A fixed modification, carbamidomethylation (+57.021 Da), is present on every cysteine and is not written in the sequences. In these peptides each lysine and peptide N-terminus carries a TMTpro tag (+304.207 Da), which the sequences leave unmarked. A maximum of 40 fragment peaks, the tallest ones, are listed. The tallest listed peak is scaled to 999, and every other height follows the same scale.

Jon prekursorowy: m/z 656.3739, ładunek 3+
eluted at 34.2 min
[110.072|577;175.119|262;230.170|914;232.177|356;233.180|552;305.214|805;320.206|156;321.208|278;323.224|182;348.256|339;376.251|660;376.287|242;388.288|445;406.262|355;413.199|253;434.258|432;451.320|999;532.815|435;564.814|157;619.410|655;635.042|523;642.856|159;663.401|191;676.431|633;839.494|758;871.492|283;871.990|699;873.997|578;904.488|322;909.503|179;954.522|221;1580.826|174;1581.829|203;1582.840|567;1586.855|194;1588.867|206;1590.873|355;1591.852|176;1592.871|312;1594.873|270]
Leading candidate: EM(ox)KDYGPAK (0.99)
PTMs: oxidation on M2
Calculated mass: 1966.1015 Da
Error: -0.8 ppm
Cleavages seen: 6 of 8
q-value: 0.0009
Organism: Homo sapiens
Order taken from the database: M2-K3, P7-A8
Peaks accounted for: 451.320 is y1 | 619.410 is y3 | 676.431 is y4 | 839.494 is y5 | 954.522 is y6 | 434.258 is b1 | 564.814 is b4++ | 406.262 is a1 | 635.042 is p-CH4SO+++ | 305.214 is intact tag

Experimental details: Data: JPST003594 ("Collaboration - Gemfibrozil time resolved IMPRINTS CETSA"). Sample organism: Homo sapiens. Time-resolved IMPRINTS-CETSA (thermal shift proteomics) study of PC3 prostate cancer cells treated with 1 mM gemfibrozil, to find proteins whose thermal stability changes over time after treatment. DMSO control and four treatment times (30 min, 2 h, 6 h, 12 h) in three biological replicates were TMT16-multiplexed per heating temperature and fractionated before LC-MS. Sample conditions: strain: PC3; fraction: 12. The protease used was trypsin. The fragmentation method was HCD, and the measurements were made on Q Exactive.